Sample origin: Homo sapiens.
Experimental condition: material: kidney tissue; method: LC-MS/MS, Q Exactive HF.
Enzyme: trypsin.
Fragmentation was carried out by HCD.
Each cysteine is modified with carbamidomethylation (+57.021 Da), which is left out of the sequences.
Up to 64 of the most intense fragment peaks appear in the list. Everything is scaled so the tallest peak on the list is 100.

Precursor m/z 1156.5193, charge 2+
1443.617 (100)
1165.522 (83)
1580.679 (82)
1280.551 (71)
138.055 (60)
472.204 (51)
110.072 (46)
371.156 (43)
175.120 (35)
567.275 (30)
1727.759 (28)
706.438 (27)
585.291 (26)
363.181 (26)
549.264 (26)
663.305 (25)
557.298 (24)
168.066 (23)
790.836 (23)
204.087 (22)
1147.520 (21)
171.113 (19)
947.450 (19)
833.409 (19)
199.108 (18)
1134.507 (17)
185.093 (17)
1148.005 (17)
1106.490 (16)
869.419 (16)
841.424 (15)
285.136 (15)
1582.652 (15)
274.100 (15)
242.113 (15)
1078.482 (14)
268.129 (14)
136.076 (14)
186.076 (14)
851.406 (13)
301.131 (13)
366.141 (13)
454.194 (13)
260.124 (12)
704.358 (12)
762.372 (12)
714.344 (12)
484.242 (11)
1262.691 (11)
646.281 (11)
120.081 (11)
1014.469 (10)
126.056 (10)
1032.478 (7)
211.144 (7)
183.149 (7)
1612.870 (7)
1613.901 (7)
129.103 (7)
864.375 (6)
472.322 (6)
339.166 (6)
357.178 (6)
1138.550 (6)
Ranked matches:
1) TPSADLFHYDSMNAVNWGMR [0.99]
Mods: none; Chemical formula: C101H146N28O31S2; Explained intensity: 75%; Bonds covered: 16 of 19; From protein: Actin-binding LIM protein 3 (ABLIM3, O94929); Protein's organism: Homo sapiens; Residues whose order the peaks leave open: T1-P2, S3-A4, G18-M19
Annotated peaks: y12+ 1443.617, y10+ 1165.522, y13+ 1580.679, y11+ 1280.551, b5+ 472.204, immonium H 110.072, internal PSAD 371.156, y1+ 175.120, b6-H2O+ 567.275, y14+ 1727.759, b6+ 585.291, y3+ 363.181, y4+ 549.264, y5+ 663.305, y13++ 790.836, b10+ 1147.520, a2+ 171.113, y8+ 947.450, y7+ 833.409, b2+ 199.108, internal PS 185.093, precursor-NH3++ 1148.005, b8+ 869.419, a8+ 841.424, internal FH 285.136, y9+ 1078.482, b3-H2O+ 268.129, immonium Y 136.076, b8-H2O+ 851.406, internal HY 301.131, b5-H2O+ 454.194, y6+ 762.372, b7-H2O+ 714.344, internal PSADL 484.242, y5-NH3+ 646.281, immonium F 120.081, b9-H2O+ 1014.469, b9+ 1032.478, y14++ 864.375, b4-H2O+ 339.166, b4+ 357.178